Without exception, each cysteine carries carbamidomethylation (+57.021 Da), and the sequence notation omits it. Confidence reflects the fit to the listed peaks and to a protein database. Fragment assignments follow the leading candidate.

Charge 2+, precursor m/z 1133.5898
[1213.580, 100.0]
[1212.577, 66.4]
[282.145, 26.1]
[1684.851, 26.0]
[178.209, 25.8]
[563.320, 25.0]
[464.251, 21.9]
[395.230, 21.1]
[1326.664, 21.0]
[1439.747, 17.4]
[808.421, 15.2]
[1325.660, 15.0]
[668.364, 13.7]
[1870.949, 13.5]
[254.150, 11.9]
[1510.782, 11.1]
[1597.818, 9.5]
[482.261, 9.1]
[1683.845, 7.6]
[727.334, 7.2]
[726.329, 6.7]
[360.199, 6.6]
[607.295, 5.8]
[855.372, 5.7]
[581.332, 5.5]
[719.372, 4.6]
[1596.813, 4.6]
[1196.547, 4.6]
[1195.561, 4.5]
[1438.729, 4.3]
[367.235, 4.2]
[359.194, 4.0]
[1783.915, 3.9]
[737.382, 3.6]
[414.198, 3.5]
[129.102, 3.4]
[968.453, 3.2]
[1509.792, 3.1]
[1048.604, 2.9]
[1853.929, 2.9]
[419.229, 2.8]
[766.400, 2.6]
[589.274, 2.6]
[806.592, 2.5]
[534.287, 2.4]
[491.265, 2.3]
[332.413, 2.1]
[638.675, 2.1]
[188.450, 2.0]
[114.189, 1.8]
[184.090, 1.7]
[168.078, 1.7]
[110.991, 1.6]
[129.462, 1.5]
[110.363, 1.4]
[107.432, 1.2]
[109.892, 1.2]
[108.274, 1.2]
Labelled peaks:
  360.20 y3 +ANR
  589.27 y5 +ND
  726.33 y6 +H
  855.37 y7 +E
  968.45 y8 +L
  1212.58 y10 +PF
  1325.66 y11 +I
  1509.79 y13 +AL
  1596.81 y14 +S
  1683.85 y15 +S
  1195.56 y10-NH3
  359.19 int. SSAL
  1196.55 y10-NH3 M+1
  1326.66 y11 M+1
Top hit: [Acetyl]-QLISVSSALIPFLEHNDANR, probable, 90%
Formula: C100H160N28O32; Monoisotopic mass: 2265.1753 Da; Intensity explained: 27%; Observed mass: 2265.165 Da

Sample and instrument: Source species: Borreliella burgdorferi. Conditions of this sample: run type: fraction series; strain: B31-5A4; extract: total proteome, high pH reversed-phase fractionation; fraction: fraction 10.